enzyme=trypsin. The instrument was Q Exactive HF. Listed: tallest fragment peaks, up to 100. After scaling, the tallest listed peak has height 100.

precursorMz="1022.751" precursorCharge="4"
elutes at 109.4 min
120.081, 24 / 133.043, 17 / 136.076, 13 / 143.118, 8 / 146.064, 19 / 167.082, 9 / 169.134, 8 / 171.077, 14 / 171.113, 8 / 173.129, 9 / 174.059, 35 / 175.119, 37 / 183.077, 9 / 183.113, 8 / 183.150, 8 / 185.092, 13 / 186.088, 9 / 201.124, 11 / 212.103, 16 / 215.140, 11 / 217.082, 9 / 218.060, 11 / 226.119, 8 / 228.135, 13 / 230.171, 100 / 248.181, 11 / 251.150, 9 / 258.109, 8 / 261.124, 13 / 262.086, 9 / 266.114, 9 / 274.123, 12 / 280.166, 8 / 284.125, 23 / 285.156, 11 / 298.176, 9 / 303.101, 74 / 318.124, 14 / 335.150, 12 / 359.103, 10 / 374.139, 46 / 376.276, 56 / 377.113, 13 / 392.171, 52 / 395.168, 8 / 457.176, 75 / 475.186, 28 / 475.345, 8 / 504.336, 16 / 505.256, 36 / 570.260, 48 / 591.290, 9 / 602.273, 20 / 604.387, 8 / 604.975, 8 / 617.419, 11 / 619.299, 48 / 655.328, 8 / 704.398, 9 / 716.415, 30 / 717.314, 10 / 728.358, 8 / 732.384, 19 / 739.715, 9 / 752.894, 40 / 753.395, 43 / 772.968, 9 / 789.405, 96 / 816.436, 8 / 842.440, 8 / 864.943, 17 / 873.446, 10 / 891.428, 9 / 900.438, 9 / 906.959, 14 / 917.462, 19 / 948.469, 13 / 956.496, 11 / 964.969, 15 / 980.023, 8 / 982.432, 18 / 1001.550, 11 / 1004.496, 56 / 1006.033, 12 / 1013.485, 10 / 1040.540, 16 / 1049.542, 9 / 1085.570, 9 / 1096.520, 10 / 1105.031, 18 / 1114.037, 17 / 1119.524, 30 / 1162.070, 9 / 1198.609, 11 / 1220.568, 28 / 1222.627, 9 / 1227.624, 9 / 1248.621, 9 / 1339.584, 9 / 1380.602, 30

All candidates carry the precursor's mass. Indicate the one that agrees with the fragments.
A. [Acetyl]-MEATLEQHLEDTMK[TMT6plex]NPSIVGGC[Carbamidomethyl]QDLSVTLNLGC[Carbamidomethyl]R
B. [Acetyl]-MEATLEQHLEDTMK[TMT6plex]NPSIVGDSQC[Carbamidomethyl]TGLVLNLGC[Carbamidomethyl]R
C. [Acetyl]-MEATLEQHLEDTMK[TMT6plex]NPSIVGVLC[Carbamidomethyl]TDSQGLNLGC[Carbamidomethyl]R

C, which is [Acetyl]-MEATLEQHLEDTMK[TMT6plex]NPSIVGVLC[Carbamidomethyl]TDSQGLNLGC[Carbamidomethyl]R. How many b and y ions does each candidate match? 17 for A, 18 for B and 22 for C.

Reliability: very strong
Ion assignments:
ion	m/z
y1+	175.119
y2+	335.150
y3+	392.171
y4+	505.256
y5+	619.299
y6+	732.384
y7+	789.405
y8+	917.462
y9+	1004.496
y10+	1119.524
y11+	1220.568
y12+	1380.602
b1+	174.059
b2+	303.101
b3+	374.139
b4+	475.186
b6+	717.314
b8+	982.432
b11+	1339.584
b14++	964.969
b17++	1114.037
b20++	1248.621
y2-NH3+	318.124
y5-NH3+	602.273
y8-NH3+	900.438
b4-H2O+	457.176
b5-H2O+	570.260
b15-NH3++	1013.485
b17-H2O++	1105.031
b18-NH3++	1162.070
a1+	146.064
int. GL-CO	143.118
int. PS-H2O	167.082
int. GL	171.113
int. SI-CO	173.129
int. SI-H2O	183.113
int. PS	185.092
int. QG	186.088
int. SI	201.124
int. NP	212.103
int. TL	215.140
int. DT	217.082
int. GC[Carbamidomethyl]	218.060
int. LN	228.135
int. HL	251.150
int. EQ	258.109
int. C[Carbamidomethyl]T	262.086
int. LC[Carbamidomethyl]	274.123
int. PSI-H2O	280.166
int. GLN	285.156
int. PSI	298.176
int. C[Carbamidomethyl]TD-H2O	359.103
int. C[Carbamidomethyl]TD	377.113
int. EQH	395.168
int. TMK[TMT6plex]N	704.398
immonium C(cam)	133.043
whole tag	230.171